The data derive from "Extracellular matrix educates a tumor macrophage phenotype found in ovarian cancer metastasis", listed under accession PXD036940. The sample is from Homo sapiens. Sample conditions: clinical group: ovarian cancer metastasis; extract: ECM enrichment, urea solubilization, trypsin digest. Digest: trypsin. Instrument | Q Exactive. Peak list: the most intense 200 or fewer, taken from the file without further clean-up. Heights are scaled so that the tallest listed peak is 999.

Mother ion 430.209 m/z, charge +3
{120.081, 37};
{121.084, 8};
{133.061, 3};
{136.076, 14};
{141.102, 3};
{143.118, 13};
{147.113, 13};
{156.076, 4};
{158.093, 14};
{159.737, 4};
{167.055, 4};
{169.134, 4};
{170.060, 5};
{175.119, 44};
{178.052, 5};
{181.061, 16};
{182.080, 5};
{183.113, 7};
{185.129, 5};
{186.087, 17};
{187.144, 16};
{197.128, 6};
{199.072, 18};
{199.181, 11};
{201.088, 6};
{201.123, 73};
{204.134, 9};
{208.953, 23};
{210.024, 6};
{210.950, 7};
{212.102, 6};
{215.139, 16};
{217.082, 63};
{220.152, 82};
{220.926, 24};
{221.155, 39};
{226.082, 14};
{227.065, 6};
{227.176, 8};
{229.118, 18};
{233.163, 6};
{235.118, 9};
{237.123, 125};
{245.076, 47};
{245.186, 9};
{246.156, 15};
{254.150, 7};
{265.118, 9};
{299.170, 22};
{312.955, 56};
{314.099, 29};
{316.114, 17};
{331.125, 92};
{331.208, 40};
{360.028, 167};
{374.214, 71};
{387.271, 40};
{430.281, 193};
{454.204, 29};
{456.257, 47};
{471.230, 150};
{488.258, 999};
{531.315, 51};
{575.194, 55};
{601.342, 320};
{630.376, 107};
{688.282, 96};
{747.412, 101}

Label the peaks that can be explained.
| m/z | ion |
|---|---|
| 175.119 | y1 |
| 246.156 | y2 |
| 374.214 | y3 |
| 488.258 | y4 |
| 601.342 | y5 |
| 245.076 | b2 |
| 575.194 | b5 |
| 688.282 | b6 |
| 158.093 | y1-NH3 |
| 471.230 | y4-NH3 |
| 227.065 | b2-H2O |
| 314.099 | b3-H2O |
| 217.082 | a2 |
| 199.181 | int(LL-CO) |
| 227.176 | int(LL) |
| 331.125 | int(SEN) |

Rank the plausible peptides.
DESENLLNQAR, 99%

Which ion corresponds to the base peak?
Peak at m/z 488.258, assigned y4: the last 4 residues (NQAR), charge 1+.